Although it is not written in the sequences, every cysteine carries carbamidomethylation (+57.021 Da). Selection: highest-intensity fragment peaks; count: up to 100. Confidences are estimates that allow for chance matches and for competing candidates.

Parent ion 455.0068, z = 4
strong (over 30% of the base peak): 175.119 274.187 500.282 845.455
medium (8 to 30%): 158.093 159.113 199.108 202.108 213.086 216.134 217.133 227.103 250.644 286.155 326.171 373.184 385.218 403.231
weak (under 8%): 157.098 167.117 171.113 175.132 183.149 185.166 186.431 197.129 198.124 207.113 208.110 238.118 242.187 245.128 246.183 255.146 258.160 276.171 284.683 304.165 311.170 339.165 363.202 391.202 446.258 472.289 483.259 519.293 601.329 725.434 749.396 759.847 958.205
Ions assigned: {"157.098": "b1", "158.093": "y1-17", "171.113": "int. TP-28", "175.119": "y1", "198.124": "int. SK-18", "199.108": "int. TP", "213.086": "int. PD", "216.134": "int. SK", "217.133": "int. PF-28", "227.103": "int. PE", "242.187": "int. LK", "245.128": "int. PF", "250.644": "y4(2+)", "274.187": "y2", "276.171": "a2", "286.155": "b2-18", "304.165": "b2", "326.171": "int. PDL", "363.202": "a3", "373.184": "b3-18", "385.218": "y3-18", "391.202": "b3", "403.231": "y3", "483.259": "y4-17", "500.282": "y4", "519.293": "b4", "601.329": "y5", "845.455": "y7"}
Shortlist:
#1 [+27.9949]-KFSKPDLKPFTPEVR (confidence 0.90)
PTMs: formylation on the N-terminus; Elemental formula: C85H133N21O23; Calculated monoisotopic mass: 1815.9883 Da; Precursor mass error: +5.4 ppm; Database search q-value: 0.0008; Source protein: Microtubule-associated protein 1A (Map1a, Q9QYR6); Residues: 458-472; Order not fixed by the main ion series: P5-K8, P9-F10

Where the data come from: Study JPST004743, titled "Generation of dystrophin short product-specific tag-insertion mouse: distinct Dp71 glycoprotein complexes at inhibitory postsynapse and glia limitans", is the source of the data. In terms of species, the sample is from Mus musculus. The proteins had been digested by trypsin. Instrument: Q Exactive, HCD.